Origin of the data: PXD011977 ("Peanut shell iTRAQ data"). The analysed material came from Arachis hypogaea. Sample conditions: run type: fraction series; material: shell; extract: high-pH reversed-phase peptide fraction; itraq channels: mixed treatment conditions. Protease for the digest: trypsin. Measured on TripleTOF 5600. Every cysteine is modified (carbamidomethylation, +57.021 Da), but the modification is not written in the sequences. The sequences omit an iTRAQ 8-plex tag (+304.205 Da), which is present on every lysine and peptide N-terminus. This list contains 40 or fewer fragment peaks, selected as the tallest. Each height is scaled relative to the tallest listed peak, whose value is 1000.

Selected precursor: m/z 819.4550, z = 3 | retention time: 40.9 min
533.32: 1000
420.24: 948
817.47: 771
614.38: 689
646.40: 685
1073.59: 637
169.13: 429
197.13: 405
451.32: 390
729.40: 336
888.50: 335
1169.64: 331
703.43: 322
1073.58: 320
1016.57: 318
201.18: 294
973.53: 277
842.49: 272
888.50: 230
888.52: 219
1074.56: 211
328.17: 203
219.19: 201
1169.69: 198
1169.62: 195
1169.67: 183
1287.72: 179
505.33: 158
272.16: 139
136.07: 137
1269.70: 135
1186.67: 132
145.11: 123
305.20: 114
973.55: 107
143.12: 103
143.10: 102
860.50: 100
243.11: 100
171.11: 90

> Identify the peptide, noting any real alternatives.
DLIGNAQGLTPVMLDYK
Posterior probability: 99%
Not ruled out: none found

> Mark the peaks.
136.07 -> Imm-Y, 169.13 -> internal PV-CO, 197.13 -> internal PV, 243.11 -> internal GNA, 272.16 -> internal GLT, 328.17 -> internal PVM, 420.24 -> b1, 451.32 -> y1, 505.33 -> a2, 533.32 -> b2, 614.38 -> y2, 646.40 -> b3, 703.43 -> b4, 729.40 -> y3, 817.47 -> b5, 842.49 -> y4, 888.50 -> b6, 973.53 -> y5, 1016.57 -> b7, 1073.59 -> b8, 1169.64 -> y7, 1186.67 -> b9, 1269.70 -> b10-H2O, 1287.72 -> b10

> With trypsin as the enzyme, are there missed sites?
None present.